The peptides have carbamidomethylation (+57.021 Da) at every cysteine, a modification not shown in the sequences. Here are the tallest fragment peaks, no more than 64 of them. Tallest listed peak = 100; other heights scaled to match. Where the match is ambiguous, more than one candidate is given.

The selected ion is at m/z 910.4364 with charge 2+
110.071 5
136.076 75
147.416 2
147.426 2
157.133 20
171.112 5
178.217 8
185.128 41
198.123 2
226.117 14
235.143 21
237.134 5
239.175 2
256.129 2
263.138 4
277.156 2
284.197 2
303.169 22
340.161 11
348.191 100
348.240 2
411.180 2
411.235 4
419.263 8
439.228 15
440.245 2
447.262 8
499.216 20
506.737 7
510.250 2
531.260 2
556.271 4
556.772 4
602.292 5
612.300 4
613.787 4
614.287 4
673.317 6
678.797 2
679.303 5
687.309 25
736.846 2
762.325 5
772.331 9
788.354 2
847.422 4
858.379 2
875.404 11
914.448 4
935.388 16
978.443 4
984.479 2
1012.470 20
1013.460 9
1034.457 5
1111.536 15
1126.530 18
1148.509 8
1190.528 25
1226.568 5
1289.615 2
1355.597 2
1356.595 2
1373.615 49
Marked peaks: {"imm H": 110.071, "imm Y": 136.076, "a2": 157.133, "b2": 185.128, "internal PQ-CO": 198.123, "internal PQ": 226.117, "internal YV-CO": 235.143, "internal HV": 237.134, "internal YV": 263.138, "internal IY": 277.156, "internal PQN": 340.161, "b3": 348.191, "internal CIH": 411.180, "a4": 419.263, "internal VPQN": 439.228, "b4": 447.262, "y4": 499.216, "internal CIHV": 510.250, "internal PQNVY": 602.292, "y5": 612.300, "y11-NH3++": 678.797, "y11++": 687.309, "y12++": 736.846, "internal PQNVYC": 762.325, "y6": 772.331, "y7": 935.388, "y8": 1034.457, "y9": 1148.509, "y11-H2O": 1355.597, "y11-NH3": 1356.595, "y11": 1373.615}
Interpretation: AIYVPQNVYCIHVDE
Confidence: confident, 99%
Could also be: nothing close
Mods: only the fixed ones
Molecular formula: C82H122N20O25S
Cleavages seen: 9 of 14
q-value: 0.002
Termini: one end was not made by the enzyme
Order taken from the database: A1-I2, P5-Q6, H12-E15

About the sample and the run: Sample details: run type: standard; material: synthetic tryptic peptide pool. Recorded with HCD fragmentation (instrument: Orbitrap Fusion ETD). Origin: chemical peptide synthesis.